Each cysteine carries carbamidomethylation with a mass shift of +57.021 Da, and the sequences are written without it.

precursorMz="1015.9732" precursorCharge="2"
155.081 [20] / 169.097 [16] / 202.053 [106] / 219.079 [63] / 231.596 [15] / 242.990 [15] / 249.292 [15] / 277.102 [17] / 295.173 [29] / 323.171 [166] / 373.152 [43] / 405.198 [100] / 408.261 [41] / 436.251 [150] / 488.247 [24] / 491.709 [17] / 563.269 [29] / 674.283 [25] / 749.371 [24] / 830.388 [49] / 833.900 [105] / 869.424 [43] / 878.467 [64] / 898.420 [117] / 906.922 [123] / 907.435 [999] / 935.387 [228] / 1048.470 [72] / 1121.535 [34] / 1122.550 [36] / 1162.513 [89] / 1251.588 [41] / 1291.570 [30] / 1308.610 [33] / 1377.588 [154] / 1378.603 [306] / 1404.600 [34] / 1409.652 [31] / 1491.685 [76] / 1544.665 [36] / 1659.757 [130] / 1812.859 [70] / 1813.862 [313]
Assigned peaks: {"277.102": "y2+ +EE", "405.198": "y3+ +K", "563.269": "y5+ +GT", "935.387": "y9+", "1048.470": "y10+ +I", "1162.513": "y11+ +N", "1377.588": "y13+ +SQ", "1812.859": "y18+", "906.922": "y18++", "219.079": "b2+ +AM[Oxidation]", "373.152": "b4+ +PG", "869.424": "b9+", "898.420": "y18-NH3++", "155.081": "b2-CH4SO+", "323.171": "internal PGPA", "436.251": "internal PGPAI"}
First choice: AM[Oxidation]PGPAISQNIGGEEGTKEE (high, 90%)
PTMs: oxidation on M2 | Precursor error: +2.8 ppm | Intensity explained: 36% | Cleavages seen: 9 of 19 | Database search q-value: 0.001 | Protein's organism: Sordaria macrospora | Specificity: one end was not made by the enzyme

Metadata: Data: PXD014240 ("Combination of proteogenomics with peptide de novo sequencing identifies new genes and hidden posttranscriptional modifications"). Taxonomy: Sordaria macrospora. Conditions of this sample: strain: R19027 (wild type); genotype: wild type; genome: PRJNA391581; material: mycelium; time: 7 days; medium: BMM liquid medium; method: trypsin digestion, pH 8. Proteins were proteolysed with trypsin.